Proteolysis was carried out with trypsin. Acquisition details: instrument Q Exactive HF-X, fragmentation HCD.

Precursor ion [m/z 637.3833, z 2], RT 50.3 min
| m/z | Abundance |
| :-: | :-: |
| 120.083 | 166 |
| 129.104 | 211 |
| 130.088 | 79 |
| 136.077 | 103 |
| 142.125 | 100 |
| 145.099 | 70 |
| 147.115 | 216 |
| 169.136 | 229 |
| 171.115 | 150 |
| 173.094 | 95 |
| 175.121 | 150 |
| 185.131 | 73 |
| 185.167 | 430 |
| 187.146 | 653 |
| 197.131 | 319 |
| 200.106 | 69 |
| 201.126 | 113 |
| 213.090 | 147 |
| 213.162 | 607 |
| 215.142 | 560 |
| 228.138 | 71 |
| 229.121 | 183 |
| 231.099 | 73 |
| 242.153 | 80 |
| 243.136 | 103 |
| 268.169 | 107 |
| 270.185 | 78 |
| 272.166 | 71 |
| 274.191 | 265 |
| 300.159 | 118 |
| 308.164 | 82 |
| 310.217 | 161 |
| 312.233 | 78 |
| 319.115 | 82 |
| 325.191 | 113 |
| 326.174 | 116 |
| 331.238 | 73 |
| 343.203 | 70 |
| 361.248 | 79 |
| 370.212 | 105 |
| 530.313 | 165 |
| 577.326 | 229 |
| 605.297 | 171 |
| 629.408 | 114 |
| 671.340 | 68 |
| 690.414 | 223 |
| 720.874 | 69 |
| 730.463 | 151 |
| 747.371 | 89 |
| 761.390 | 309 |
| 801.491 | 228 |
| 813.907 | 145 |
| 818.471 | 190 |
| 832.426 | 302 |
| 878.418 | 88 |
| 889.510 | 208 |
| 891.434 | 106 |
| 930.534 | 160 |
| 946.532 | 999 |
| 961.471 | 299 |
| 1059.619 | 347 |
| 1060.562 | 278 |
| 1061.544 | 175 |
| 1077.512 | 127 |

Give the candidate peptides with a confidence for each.
LTIGAQLSETIK
Confidence: 0.99

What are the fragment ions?
129.104: y1-H2O, 130.088: y1-NH3, 147.115: y1, 187.146: a2, 197.131: b2-H2O, 215.142: b2, 242.153: IGA internal, 272.166: TIG internal, 310.217: b3-H2O, 343.203: TIGA internal, 361.248: y3, 370.212: IGAQ internal, 530.313: y10++, 577.326: y5, 690.414: y6, 818.471: y7, 889.510: y8, 946.532: y9, 1059.619: y10
Probable co-eluting peptide: VLVEAGVSEDVR, charge 2, m/z 636.85; its peaks: 175.121: y1, 213.162: b2, 274.191: y2, 312.233: b3, 605.297: y5, 761.390: y7, 832.426: y8, 961.471: y9